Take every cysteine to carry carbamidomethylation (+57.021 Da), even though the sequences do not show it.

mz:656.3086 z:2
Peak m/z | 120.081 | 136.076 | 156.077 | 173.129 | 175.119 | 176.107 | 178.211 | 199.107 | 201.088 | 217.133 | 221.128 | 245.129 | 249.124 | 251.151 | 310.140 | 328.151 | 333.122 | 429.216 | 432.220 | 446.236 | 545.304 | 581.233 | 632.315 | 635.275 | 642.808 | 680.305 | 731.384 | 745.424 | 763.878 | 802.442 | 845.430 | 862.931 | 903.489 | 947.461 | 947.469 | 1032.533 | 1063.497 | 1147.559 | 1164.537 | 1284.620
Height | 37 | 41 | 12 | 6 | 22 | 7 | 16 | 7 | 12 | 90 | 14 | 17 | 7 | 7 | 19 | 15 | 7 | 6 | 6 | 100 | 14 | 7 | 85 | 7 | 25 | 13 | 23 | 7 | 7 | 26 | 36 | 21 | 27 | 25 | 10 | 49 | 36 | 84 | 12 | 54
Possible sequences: {"FTW[Dioxidation]NVWPSSR": "90%"}
Modifications: dioxidation on W3
Theoretical neutral mass: 1310.6044 Da
Share of listed intensity explained: 39%
Bond coverage: 7 of 9
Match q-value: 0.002
Measured neutral mass: 1310.603 Da
What each peak is:
175.119 → y1 +R
446.236 → y4 +PSS
632.315 → y5 +W
731.384 → y6 +V
845.430 → y7 +N
1063.497 → y8 +W[Dioxidation]
1164.537 → y9 +T
249.124 → b2 +FT
581.233 → b4 +W[Dioxidation]N
680.305 → b5 +V
221.128 → a2
333.122 → W[Dioxidation]N internal
120.081 → imm. F

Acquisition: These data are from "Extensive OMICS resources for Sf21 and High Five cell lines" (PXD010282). The study's record names Spodoptera frugiperda and Trichoplusia ni. The sample: strain: High Five; material: cells; extract: tryptic peptides, high pH reversed-phase prefractionated; method: MaxQuant Andromeda peak list, HCD FTMS. The sample was digested using trypsin. Fragment peaks have been charge-reduced to 1+ wherever their charge could be determined.